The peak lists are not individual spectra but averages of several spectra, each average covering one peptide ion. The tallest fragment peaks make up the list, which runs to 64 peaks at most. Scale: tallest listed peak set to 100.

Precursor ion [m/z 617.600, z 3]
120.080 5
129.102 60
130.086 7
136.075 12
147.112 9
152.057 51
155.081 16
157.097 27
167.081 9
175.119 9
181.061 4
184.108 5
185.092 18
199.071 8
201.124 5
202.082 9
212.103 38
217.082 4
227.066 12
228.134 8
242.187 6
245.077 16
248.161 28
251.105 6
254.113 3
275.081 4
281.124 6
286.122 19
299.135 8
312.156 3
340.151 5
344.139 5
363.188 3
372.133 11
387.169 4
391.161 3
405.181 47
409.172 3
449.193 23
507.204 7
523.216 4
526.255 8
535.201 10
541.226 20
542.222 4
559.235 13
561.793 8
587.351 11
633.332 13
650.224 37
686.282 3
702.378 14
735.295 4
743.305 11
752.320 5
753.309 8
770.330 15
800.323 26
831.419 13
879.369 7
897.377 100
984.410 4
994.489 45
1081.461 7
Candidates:
1. EDLNSPNPSPGGC(+57.02)YDTK, probability 99%
Modifications: carbamidomethylation on C13; Molecular formula: C76H115N21O31S; Theoretical neutral mass: 1849.7789 Da; Matched intensity: 55%; Bond coverage: 12 of 16; Source protein: Phospholipase B-like 1 (PLBD1, Q6P4A8); Position in protein: 477-493; Protein's organism: Homo sapiens
Peak labels: y1-H2O at 129.102, y1-NH3 at 130.086, immonium Y at 136.075, y1 at 147.112, PGG internal at 212.103, a2 at 217.082, b2-H2O at 227.066, b2 at 245.077, y2 at 248.161, GGC(+57.02) internal at 275.081, NSP-H2O internal at 281.124, NSP internal at 299.135, b3-H2O at 340.151, y3 at 363.188, PGGC(+57.02) internal at 372.133, y8++ at 449.193, y4 at 526.255, PGGC(+57.02)Y internal at 535.201, b5 at 559.235, PGGC(+57.02)YD internal at 650.224, y5 at 686.282, y6 at 743.305, b7-H2O at 752.320, b7-NH3 at 753.309, b7 at 770.330, y7 at 800.323, y8-H2O at 879.369, y8 at 897.377, y9 at 984.410, y10 at 1081.461

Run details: organism=Homo sapiens. MS2 fragmentation method: HCD.